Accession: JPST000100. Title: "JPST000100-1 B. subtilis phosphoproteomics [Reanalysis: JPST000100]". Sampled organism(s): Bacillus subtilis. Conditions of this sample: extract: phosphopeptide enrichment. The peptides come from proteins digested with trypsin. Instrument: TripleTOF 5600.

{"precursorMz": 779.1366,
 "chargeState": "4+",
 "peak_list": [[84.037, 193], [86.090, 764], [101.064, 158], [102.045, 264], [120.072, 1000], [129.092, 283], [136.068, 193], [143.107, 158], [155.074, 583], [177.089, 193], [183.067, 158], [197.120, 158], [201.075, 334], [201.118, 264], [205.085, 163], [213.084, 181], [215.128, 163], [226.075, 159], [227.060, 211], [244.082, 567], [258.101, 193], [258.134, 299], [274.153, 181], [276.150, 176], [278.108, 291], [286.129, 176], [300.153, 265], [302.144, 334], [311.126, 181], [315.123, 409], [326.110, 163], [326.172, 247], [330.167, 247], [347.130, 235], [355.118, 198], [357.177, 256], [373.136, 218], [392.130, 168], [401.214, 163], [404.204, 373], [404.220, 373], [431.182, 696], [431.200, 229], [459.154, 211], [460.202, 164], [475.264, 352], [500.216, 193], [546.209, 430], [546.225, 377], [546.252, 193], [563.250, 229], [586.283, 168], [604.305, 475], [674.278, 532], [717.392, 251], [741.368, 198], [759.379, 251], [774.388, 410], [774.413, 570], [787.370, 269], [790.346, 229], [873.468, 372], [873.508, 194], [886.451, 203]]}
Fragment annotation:
y4	404.220
y5	475.264
y6	604.305
y7	717.392
y8	774.388
y9	873.468
y3-NH3	330.167
y6-H2O	586.283
b7-NH3	790.346
Leading candidate: AENYSLEVGSGSFIPGFEDQLVGLEAGAEK
Estimated confidence: about even, 60%